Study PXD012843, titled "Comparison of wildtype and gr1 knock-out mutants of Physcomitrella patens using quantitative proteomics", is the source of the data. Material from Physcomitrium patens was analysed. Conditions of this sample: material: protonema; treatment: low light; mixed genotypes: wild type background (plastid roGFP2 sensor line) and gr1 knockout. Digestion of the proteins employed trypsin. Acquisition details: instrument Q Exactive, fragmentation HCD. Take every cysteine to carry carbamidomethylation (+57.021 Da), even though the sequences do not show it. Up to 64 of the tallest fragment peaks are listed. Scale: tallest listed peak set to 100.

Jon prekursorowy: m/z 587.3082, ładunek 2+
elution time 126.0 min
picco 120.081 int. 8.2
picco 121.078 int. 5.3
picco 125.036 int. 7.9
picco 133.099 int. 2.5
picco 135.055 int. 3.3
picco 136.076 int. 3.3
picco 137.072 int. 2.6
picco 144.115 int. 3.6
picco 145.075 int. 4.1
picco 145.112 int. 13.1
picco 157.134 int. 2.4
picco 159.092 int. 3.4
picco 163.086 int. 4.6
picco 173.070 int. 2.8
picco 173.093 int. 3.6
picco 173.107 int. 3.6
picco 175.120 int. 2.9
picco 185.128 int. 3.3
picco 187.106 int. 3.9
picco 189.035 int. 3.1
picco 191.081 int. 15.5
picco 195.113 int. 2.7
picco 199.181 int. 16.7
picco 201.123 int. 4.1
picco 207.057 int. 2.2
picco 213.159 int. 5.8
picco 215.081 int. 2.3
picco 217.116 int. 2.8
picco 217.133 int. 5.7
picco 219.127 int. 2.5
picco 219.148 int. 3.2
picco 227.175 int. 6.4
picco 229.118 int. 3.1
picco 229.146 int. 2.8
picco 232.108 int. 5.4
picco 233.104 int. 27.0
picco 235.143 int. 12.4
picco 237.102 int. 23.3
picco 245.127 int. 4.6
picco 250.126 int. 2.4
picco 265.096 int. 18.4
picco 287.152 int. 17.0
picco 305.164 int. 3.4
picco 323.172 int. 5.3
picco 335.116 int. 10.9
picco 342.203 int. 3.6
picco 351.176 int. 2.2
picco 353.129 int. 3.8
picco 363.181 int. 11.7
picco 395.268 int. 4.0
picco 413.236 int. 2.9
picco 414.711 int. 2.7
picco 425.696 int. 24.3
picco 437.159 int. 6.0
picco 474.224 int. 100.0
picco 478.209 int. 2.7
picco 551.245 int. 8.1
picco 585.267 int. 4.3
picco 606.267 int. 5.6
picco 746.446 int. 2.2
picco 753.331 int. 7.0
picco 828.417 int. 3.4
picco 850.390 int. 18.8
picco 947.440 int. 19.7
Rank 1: IIPPFQDGMR
Posterior probability: 99%
Other possibilities: nothing close
Mass error: +0.5 ppm | Matched intensity: 46% | From protein: Uncharacterized protein (LOC112285886, A0A2K1LAP2) | Residues: 385-394 | Species: Physcomitrium patens
What each peak is: 175.12 is y1, 363.18 is y3, 478.21 is y4, 606.27 is y5, 753.33 is y6, 850.39 is y7, 425.70 is y7^2+, 947.44 is y8, 474.22 is y8^2+, 227.18 is b2, 199.18 is a2, 195.11 is internal-PP, 217.13 is internal-PF-CO, 245.13 is internal-PF, 585.27 is internal-PPFQD, 120.08 is F immonium